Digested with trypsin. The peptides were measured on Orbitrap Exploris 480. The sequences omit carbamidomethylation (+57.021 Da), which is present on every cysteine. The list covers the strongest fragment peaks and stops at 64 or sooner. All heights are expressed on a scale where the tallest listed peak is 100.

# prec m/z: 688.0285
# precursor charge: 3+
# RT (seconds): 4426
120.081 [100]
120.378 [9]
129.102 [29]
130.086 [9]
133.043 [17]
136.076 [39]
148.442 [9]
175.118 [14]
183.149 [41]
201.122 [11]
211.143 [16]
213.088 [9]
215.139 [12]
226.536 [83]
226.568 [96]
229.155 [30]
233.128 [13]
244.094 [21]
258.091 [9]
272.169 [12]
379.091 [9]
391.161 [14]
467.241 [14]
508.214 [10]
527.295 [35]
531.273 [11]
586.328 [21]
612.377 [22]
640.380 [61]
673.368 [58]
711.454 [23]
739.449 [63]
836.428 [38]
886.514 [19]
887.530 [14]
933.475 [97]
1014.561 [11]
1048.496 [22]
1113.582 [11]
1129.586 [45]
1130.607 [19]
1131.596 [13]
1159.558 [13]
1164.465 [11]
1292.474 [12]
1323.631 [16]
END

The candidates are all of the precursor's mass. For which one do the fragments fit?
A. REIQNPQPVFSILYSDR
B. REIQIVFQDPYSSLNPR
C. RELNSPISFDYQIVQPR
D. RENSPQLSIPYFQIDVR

Choice B (REIQIVFQDPYSSLNPR).

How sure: confident, 99%
Ion assignments: 120.08 F immonium; 136.08 Y immonium; 175.12 y1; 201.12 internal-SL; 213.09 internal-DP; 244.09 internal-QD; 272.17 y2; 391.16 internal-FQD; 467.24 y8 2+; 527.30 b4; 586.33 y5; 612.38 a5; 640.38 b5; 673.37 y6; 711.45 a6; 739.45 b6; 836.43 y7; 886.51 b7; 933.48 y8; 1014.56 b8; 1048.50 y9; 1129.59 b9; 1159.56 y10-NH3; 1323.63 y11